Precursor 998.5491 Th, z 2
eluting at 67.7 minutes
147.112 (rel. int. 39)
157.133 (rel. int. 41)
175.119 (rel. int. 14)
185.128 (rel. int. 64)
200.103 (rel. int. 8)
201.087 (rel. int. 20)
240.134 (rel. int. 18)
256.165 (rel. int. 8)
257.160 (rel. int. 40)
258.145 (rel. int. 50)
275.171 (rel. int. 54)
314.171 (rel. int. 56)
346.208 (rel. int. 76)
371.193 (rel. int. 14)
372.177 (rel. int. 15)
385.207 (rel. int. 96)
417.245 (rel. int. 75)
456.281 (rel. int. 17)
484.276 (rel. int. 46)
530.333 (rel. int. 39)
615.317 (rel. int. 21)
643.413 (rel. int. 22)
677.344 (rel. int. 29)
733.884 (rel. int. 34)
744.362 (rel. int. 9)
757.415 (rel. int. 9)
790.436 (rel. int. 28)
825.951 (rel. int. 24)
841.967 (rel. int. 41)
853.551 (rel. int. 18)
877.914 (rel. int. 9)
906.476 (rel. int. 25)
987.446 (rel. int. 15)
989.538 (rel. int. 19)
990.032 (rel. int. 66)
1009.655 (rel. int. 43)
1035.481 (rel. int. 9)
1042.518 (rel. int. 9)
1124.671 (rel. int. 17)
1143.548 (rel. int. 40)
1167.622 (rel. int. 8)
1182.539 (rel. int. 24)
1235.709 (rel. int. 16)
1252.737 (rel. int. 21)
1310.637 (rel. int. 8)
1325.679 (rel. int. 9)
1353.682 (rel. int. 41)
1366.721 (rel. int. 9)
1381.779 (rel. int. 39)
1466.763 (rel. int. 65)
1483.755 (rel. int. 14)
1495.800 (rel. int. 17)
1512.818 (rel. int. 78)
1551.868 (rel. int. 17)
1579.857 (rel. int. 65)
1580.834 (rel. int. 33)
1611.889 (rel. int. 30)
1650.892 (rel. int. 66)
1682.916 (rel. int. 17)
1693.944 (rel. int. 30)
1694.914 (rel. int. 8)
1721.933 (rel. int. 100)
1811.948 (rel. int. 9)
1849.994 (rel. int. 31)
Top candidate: ALEAVMEQDRPILLAAQK, probability 99%
PTMs: none
Elemental formula: C87H150N24O27S
Theoretical neutral mass: 1995.0823 Da
Precursor mass error: +0.7 ppm
Explained intensity: 88%
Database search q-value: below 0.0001
Protein: Lon protease (lon, A1B832)
Identified fragments: 147.112 [y1]; 275.171 [y2]; 346.208 [y3]; 417.245 [y4]; 530.333 [y5]; 643.413 [y6]; 853.551 [y8]; 1009.655 [y9]; 1124.671 [y10]; 1252.737 [y11]; 1381.779 [y12]; 1512.818 [y13]; 1611.889 [y14]; 1682.916 [y15]; 841.967 [y15 2+]; 1811.948 [y16]; 906.476 [y16 2+]; 185.128 [b2]; 314.171 [b3]; 385.207 [b4]; 484.276 [b5]; 615.317 [b6]; 744.362 [b7]; 987.446 [b9]; 1143.548 [b10]; 1353.682 [b12]; 677.344 [b12 2+]; 1466.763 [b13]; 733.884 [b13 2+]; 1579.857 [b14]; 790.436 [b14 2+]; 1650.892 [b15]; 825.951 [b15 2+]; 1721.933 [b16]; 1849.994 [b17]; 257.160 [y2-H2O]; 258.145 [y2-NH3]; 1235.709 [y11-NH3]; 1495.800 [y13-NH3]; 157.133 [a2]; 456.281 [a5]; 1325.679 [a12]; 989.538 [precursor-H2O 2+]; 990.032 [precursor-NH3 2+]; 200.103 [internal AQ]; 201.087 [internal EA]; 256.165 [internal LAA]

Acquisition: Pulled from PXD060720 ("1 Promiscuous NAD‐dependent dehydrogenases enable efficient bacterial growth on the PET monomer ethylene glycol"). The sample was taken from Paracoccus denitrificans SD1. Conditions of this sample: material: cells. Proteins were proteolysed with trypsin. Tandem mass spectra were obtained on Orbitrap Exploris 480 by means of HCD fragmentation.